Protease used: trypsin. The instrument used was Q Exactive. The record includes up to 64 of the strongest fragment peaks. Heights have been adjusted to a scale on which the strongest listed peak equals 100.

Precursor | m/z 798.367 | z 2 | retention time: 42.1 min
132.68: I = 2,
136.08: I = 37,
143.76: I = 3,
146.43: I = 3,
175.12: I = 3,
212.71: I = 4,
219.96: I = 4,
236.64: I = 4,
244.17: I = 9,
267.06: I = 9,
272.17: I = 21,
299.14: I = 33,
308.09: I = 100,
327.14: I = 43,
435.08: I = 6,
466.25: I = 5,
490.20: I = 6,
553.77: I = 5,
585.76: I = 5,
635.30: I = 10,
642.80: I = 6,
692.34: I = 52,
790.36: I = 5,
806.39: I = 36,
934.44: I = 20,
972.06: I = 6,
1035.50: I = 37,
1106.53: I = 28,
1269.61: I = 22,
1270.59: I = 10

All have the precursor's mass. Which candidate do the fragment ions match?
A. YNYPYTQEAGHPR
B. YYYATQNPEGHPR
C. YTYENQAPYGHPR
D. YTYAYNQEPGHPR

Option B, YYYATQNPEGHPR.

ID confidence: 99%
Ion assignments:
Y immonium: 136.08
y1: 175.12
y2: 272.17
a2: 299.14
b2: 327.14
y4: 466.25
b3: 490.20
y10^2: 553.77
y11^2: 635.30
y6: 692.34
y7: 806.39
y8: 934.44
y9: 1035.50
y10: 1106.53
y11: 1269.61